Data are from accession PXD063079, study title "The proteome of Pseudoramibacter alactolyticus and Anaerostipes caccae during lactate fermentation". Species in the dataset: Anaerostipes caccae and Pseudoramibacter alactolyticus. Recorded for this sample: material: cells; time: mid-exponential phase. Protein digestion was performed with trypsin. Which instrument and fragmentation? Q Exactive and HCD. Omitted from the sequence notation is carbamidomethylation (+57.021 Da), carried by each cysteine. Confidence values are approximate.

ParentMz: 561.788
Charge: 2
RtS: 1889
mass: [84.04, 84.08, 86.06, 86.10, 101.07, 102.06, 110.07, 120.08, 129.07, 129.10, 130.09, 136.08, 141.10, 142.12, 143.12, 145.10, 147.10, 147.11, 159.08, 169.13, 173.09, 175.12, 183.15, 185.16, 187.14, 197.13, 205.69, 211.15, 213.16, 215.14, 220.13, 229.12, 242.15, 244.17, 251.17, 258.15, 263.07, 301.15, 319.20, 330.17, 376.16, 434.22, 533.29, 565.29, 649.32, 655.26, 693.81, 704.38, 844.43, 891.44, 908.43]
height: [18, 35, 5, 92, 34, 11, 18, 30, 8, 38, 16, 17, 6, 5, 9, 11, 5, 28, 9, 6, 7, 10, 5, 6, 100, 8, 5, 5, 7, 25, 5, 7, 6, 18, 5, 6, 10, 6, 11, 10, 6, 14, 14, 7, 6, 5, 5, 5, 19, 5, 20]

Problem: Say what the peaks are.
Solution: y1 147.11, y3 319.20, y4 434.22, y5 533.29, b2 215.14, b3 330.17, y1-H2O 129.10, y1-NH3 130.09, y5-H2O++ 258.15, y8-CH4SO 844.43, b2-H2O 197.13, a2 187.14, internal-TA-CO 145.10, internal-TA 173.09, internal-LV-CO 185.16, internal-LV 213.16, internal-LD 229.12, internal-DM[Oxidation] 263.07, internal-LDM[Oxidation] 376.16, immonium K-NH3 84.08, immonium L/I 86.10

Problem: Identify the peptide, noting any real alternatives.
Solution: TLDM[Oxidation]LVDTAK
Posterior probability: 99%